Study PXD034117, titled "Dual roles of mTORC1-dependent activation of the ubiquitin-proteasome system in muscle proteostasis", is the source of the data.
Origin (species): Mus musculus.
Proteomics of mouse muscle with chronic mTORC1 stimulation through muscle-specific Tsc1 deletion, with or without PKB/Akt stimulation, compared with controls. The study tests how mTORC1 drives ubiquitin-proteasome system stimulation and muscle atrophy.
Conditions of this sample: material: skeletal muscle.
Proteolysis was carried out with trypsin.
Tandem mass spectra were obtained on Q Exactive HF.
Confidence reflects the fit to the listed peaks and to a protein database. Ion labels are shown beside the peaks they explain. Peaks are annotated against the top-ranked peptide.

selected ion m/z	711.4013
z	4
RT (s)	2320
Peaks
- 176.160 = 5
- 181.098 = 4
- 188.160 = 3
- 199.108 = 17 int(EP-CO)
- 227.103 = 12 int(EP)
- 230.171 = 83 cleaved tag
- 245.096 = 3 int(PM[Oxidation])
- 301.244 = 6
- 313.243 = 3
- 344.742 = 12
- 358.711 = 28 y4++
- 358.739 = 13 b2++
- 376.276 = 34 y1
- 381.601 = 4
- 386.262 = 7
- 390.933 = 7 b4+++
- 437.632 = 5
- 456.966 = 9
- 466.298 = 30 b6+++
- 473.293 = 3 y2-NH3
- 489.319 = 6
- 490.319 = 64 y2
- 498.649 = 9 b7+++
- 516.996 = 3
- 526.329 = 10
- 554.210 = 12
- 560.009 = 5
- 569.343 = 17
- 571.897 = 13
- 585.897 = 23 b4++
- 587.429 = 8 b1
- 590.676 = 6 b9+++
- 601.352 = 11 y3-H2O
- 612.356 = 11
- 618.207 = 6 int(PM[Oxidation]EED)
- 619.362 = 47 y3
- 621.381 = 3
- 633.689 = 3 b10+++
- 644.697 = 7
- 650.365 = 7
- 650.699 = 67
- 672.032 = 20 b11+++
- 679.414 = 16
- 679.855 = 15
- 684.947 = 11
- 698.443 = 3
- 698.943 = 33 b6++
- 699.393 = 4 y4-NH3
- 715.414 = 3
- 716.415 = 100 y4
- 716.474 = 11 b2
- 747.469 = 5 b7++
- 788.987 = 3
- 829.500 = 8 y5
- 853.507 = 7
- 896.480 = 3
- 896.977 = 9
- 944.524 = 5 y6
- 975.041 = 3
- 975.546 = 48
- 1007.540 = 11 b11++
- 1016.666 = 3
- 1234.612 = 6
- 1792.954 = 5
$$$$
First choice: [TMT6plex]-K[TMT6plex]EPK[TMT6plex]PEPM[Oxidation]EEDLPENK[TMT6plex] 99%
PTMs: a TMT 6/10/11-plex tag on the N-terminus, a TMT 6/10/11-plex tag on K1, a TMT 6/10/11-plex tag on K4, oxidation on M8 and a TMT 6/10/11-plex tag on K16; Precursor mass error: +5.5 ppm; Matched intensity: 63%; Backbone bonds with an ion: 12 of 15; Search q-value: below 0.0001; From protein: Stress-induced-phosphoprotein 1 (Stip1, Q60864); Position in protein: 207-222; Neutral mass: 2841.576 Da; Order not fixed by the main ion series: P3-K4, P5-E6, M8-E9